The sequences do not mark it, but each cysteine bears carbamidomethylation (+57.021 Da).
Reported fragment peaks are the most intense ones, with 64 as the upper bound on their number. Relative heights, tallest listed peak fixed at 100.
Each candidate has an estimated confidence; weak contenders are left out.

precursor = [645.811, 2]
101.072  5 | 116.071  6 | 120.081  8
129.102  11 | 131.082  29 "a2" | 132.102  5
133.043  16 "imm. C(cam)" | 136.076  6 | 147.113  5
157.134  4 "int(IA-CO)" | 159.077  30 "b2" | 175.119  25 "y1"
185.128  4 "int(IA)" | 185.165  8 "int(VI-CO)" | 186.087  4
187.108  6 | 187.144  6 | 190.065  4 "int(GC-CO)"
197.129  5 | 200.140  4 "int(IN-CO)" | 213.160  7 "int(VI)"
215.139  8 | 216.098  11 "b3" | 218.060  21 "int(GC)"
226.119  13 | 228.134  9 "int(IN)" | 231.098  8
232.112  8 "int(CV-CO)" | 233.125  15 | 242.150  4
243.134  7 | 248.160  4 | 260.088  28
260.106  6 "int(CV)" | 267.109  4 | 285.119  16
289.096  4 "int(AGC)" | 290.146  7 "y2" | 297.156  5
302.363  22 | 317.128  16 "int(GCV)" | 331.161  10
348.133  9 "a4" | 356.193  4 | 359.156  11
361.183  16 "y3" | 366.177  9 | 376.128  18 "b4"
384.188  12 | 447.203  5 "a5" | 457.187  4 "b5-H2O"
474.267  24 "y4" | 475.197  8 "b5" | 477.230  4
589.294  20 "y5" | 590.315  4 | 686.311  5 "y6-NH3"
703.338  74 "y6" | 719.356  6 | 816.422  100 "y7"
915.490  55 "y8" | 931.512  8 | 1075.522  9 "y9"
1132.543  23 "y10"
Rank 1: SAGCVINDIADR - secure
Modifications: only the fixed ones | Formula: C51H87N17O20S | Theoretical neutral mass: 1289.6034 Da | Bonds covered: 10 of 11 | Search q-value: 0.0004 | Source protein: 4-hydroxybenzoate octaprenyltransferase (ubiA, Q5ZVL0) | Location: 55-66 | Species: Legionella pneumophila | Precursor neutral mass: 1289.607 Da

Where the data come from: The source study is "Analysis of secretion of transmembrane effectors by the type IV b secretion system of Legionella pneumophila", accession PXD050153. The sample material stems from Legionella pneumophila. Sucrose gradient membrane fractionation into 12 fractions, optional 8 M urea extraction, SDS-PAGE, in-gel trypsin/chymotrypsin digestion; Easy-nLC 1200 reversed phase 57 or 87 min gradient, Q Exactive HF data-dependent HCD. The protein sample was treated with trypsin for digestion. Fragmentation by HCD.